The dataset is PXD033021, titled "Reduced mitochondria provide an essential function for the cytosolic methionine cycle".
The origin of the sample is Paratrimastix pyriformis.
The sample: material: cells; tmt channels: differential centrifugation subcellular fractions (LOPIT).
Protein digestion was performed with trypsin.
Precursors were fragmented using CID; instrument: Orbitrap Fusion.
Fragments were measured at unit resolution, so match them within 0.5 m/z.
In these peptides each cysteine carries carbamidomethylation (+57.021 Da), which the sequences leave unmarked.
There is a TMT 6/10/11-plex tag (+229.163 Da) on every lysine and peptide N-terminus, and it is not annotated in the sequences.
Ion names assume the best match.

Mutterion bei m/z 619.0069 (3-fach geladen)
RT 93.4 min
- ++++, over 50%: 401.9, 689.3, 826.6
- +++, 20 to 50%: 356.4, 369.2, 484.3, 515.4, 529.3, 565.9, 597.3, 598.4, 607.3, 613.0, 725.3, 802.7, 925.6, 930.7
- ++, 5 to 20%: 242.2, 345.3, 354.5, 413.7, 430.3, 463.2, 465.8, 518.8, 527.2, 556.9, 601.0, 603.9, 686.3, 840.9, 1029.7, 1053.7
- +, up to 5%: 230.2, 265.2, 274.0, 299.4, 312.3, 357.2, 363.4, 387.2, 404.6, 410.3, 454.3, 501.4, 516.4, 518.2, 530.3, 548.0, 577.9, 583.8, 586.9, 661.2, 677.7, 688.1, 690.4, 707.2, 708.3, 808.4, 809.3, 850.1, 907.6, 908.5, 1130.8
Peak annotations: 312.3 [y2+ +HR], 369.2 [y3+ +G], 484.3 [y4+ +D], 597.3 [y5+ +L], 725.3 [y6+ +Q], 826.6 [y7+ +T], 413.7 [y7++], 925.6 [y8+ +V], 463.2 [y8++], 527.2 [y9++ +Q], 583.8 [y10++ +L], 430.3 [b2+ +SI], 529.3 [b3+ +V], 689.3 [b4+ +C], 345.3 [b4++], 401.9 [b5++ +L], 930.7 [b6+ +Q], 465.8 [b6++], 1029.7 [b7+ +V], 515.4 [b7++], 1130.8 [b8+ +T], 565.9 [b8++], 840.9 [b13++], 808.4 [y7-H2O+], 556.9 [b8-H2O++], 501.4 [a3+], 613.0 [precursor-H2O+++], 530.3 [b3+ 13C], 690.4 [b4+ 13C]
Interpretation: SIVCLQVTQLDGHR
P(correct): 99%
Mods: only the fixed ones | Taxon: Paratrimastix pyriformis | Measured neutral mass: 1853.999 Da | Residues whose order the peaks leave open: S1-I2